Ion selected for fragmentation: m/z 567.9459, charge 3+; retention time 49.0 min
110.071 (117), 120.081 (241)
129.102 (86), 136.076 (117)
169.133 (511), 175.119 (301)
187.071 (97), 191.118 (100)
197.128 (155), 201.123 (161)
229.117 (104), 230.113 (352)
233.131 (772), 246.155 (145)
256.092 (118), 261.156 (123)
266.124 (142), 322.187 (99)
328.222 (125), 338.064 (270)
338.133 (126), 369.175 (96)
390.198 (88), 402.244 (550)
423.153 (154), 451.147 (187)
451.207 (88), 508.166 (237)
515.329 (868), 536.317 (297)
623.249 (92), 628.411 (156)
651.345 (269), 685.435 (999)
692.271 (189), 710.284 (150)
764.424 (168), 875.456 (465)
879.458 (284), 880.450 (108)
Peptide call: HQNADGSIDLDTLFR, very high, 99%
Formula: C72H112N22O26 | Precursor mass error: +2.4 ppm | Cleavages seen: 10 of 14 | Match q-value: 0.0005 | Measured neutral mass: 1700.816 Da | Order taken from the database: H1-Q2, N3-A4, D5-G6, T12-L13
Identified fragments: 175.119 [y1], 322.187 [y2], 536.317 [y4], 651.345 [y5], 764.424 [y6], 879.458 [y7], 266.124 [b2], 451.207 [b4], 623.249 [b6], 710.284 [b7], 692.271 [b7-H2O], 110.071 [imm H], 120.081 [imm F]

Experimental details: The enzyme used for digestion was trypsin. Setup: Q Exactive, HCD.